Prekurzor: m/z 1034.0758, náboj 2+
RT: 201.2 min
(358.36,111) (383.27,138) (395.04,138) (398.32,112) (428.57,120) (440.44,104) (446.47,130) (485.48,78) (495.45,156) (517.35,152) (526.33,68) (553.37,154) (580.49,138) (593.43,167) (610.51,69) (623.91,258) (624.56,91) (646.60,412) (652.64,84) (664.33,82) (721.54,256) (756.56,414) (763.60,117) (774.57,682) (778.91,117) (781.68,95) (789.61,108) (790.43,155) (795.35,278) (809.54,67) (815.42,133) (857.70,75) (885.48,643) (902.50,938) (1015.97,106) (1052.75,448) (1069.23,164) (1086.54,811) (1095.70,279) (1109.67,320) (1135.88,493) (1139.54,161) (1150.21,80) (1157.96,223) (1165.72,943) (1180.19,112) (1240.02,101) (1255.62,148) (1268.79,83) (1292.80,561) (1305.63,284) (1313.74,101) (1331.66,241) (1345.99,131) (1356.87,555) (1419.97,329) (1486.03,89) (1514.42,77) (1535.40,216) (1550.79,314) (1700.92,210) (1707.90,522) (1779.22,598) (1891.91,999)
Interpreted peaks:
446.47: y4
517.35: y5 +A
646.60: y6 +E
774.57: y7 +Q
902.50: y8 +Q
1086.54: y10 +AL
1157.96: y11 +A
1356.87: y13 +AQ
1486.03: y14 +E
1052.75: b10
1165.72: b11 +L
1550.79: b14 +QQE
756.56: y7-H2O
1268.79: y12-NH3
Match: LLILEEAQAALQQEASALR
Certainty: near certain
Mods: none
Molecular formula: C90H155N25O30
Theoretical neutral mass: 2066.1372 Da
Error: -0.1 ppm
Cleavages seen: 10 of 18
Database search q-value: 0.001
Source protein: Ciliary rootlet coiled-coil protein 2 (CROCC2, H7BZ55)
Protein positions: 1114-1132
Organism: Homo sapiens
Order taken from the database: L1-E5, A7-Q8, S16-R19

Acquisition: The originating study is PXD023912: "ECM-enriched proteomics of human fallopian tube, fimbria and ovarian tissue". Source species: Homo sapiens. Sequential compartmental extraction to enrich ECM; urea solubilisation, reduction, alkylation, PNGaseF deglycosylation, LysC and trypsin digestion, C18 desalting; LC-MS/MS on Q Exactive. Sample details: material: fallopian tube (proximal); clinical group: healthy; extract: ECM-enriched fraction. Digested with trypsin. For these measurements the instrument was Q Exactive. Fragment masses are of low resolution, good to about 0.5 m/z.